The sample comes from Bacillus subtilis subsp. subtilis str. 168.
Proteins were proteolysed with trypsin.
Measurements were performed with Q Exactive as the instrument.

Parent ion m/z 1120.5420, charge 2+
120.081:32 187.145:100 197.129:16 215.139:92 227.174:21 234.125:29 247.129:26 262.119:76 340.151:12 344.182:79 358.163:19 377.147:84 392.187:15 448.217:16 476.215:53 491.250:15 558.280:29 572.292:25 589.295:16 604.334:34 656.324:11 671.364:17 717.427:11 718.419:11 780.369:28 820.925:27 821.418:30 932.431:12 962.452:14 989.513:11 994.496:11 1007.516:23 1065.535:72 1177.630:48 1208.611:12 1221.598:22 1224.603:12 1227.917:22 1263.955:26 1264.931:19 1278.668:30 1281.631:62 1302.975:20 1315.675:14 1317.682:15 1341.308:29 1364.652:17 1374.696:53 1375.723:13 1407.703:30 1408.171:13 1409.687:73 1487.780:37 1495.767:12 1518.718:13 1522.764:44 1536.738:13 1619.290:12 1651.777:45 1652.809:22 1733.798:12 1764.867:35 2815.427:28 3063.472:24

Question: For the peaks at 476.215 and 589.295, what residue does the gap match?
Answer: Here the gap is 113.080, a match for leucine or isoleucine (L/I) with its residue mass of 113.084.

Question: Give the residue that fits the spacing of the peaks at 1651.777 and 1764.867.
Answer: The step is 113.090; leucine or isoleucine (L/I) has residue mass 113.084 and matches it.

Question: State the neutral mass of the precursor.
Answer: It is 2239.069 Da, since (m/z − 1.00728) × 2 gives that value.

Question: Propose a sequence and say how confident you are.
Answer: NFDVLDEETGLADRGTFIID (near certain, 99%)

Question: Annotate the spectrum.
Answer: 247.129 y2; 1007.516 y9; 1177.630 y11; 1278.668 y12; 1407.703 y13; 1536.738 y14; 1651.777 y15; 1764.867 y16; 262.119 b2; 377.147 b3; 476.215 b4; 589.295 b5; 1733.798 b16; 989.513 y9-H2O; 932.431 b17-NH3^2+; 234.125 a2; 448.217 a4; 340.151 internal-LDE-H2O; 358.163 internal-LDE; 120.081 imm. F

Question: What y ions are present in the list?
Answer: y2, y9, y11, y12, y13, y14, y15 and y16.